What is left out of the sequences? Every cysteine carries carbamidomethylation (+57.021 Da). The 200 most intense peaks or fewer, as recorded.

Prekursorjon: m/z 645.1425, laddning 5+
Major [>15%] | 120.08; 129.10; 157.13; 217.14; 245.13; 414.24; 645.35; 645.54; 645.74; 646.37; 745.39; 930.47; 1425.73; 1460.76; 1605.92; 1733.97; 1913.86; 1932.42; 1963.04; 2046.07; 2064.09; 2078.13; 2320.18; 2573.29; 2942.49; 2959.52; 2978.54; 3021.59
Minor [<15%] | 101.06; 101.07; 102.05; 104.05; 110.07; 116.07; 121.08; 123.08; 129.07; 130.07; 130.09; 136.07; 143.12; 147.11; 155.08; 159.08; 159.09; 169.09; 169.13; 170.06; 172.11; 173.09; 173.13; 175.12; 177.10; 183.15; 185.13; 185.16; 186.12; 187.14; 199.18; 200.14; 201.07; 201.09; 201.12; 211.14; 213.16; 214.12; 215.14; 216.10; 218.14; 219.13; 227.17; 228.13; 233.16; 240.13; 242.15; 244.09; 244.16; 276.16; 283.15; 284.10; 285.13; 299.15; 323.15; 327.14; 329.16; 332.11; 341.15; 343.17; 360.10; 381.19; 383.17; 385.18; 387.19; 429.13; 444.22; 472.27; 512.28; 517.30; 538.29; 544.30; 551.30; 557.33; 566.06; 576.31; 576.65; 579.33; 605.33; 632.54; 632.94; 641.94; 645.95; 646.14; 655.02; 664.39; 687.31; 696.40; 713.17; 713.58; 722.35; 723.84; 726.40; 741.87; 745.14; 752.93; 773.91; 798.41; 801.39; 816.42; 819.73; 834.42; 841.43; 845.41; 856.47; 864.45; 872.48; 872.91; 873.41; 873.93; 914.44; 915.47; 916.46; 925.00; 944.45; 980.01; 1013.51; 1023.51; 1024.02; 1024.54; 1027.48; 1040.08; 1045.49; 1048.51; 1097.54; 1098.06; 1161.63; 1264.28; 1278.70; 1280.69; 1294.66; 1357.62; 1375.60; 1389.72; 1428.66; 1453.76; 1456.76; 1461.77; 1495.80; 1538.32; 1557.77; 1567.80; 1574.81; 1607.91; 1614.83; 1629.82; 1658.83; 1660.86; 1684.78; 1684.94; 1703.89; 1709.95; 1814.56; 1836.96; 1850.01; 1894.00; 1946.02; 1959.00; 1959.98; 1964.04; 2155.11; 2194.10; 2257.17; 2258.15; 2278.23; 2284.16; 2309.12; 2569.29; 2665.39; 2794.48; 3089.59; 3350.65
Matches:
1. MIQDGKGDVTITNDGATILKQMQVLHPAAR - probable, 90%
Modifications: none
Elemental formula: C137H233N41O44S2
Mass error: +2.0 ppm
Explained intensity: 28%
Backbone bonds with an ion: 15 of 29
Order taken from the database: M1-I2, Q3-V9, G15-A16, K20-V24, P27-A29
Assignments: 175.12 -> y(1) +R; 414.24 -> y(4) +PAA; 551.30 -> y(5) +H; 276.16 -> y(5)++; 664.39 -> y(6) +L; 1278.70 -> y(11); 696.40 -> y(12)++ +L; 752.93 -> y(13)++ +I; 1605.92 -> y(14) +T; 1733.97 -> y(16) +GA; 925.00 -> y(17)++ +D; 1963.04 -> y(18) +N; 655.02 -> y(18)+++; 2064.09 -> y(19) +T; 726.40 -> y(20)+++ +I; 2278.23 -> y(21) +T; 245.13 -> b(2) +MI; 944.45 -> b(9); 1045.49 -> b(10) +T; 1946.02 -> y(18)-NH3; 2046.07 -> y(19)-H2O; 1027.48 -> b(10)-H2O; 2959.52 -> b(28)-NH3; 217.14 -> a(2); 240.13 -> internal PAA; 244.09 -> internal DGA; 101.07 -> immonium Q; 104.05 -> immonium M; 110.07 -> immonium H; 218.14 -> a(2) iso1; 1964.04 -> y(18) iso1

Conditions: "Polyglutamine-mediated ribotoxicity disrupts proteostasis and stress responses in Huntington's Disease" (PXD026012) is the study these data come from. The study's record names Homo sapiens and Mus musculus. The sample: method: HCD, Orbitrap MS/MS peak list (MaxQuant). Digestion protease: trypsin. Charge deconvolution was applied to those fragments whose charge was readable.